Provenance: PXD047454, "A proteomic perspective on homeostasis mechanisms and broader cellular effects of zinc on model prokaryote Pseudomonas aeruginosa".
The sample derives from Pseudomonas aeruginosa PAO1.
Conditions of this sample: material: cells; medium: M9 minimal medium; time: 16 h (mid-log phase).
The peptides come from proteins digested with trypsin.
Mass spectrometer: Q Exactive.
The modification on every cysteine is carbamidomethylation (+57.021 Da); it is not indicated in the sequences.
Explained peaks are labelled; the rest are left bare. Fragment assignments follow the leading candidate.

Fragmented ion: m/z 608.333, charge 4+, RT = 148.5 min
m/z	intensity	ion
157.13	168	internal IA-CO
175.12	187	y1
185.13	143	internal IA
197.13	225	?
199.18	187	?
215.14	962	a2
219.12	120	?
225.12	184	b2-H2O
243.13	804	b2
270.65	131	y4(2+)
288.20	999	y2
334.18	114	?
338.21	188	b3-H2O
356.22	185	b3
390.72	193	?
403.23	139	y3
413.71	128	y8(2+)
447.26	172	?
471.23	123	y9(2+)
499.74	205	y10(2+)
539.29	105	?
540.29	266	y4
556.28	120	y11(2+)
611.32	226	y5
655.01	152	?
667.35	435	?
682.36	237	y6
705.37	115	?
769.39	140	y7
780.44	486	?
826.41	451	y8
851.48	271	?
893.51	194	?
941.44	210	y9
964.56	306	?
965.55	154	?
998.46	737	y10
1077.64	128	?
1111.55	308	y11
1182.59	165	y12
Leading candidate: ELILGVRPEQIALGDGSAAHDLR 0.99
Modified residues: none
Molecular formula: C105H176N32O34
Intensity explained: 69%